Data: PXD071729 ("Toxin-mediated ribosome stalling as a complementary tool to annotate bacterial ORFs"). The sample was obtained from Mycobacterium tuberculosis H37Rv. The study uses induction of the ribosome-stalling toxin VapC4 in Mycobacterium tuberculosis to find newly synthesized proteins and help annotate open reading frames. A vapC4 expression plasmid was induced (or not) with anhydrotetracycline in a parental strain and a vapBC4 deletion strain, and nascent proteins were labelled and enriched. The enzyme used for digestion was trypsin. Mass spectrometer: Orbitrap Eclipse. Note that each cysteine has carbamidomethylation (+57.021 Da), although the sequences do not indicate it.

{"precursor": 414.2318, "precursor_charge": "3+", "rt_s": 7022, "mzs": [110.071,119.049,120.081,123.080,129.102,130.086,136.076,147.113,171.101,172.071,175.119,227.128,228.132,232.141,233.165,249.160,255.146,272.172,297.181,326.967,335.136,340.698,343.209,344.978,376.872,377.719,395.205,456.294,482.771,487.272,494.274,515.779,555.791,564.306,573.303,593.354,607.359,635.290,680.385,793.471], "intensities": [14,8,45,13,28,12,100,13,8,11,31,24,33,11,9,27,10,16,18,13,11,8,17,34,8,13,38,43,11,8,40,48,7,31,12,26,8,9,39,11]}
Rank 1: LYGNLSHLAPR 0.99
Calculated monoisotopic mass: 1239.6724 Da
Mass error: +0.9 ppm
Explained intensity: 50%
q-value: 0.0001
Protein: tRNA-2-methylthio-N(6)-dimethylallyladenosine synthase (miaB, P9WK05)
Position in protein: 113-123
Measured neutral mass: 1239.674 Da
Residues the ladder does not order: G3-N4
Matched peaks: [(175.119, "y1"), (272.172, "y2"), (343.209, "y3"), (456.294, "y4"), (593.354, "y5"), (297.181, "y5(2+)"), (680.385, "y6"), (340.698, "y6(2+)"), (793.471, "y7"), (482.771, "y9(2+)"), (564.306, "y10(2+)"), (255.146, "y2-NH3"), (555.791, "y10-NH3(2+)"), (249.160, "a2"), (172.071, "int(GN)"), (335.136, "int(YGN)"), (110.071, "imm H"), (136.076, "imm Y")]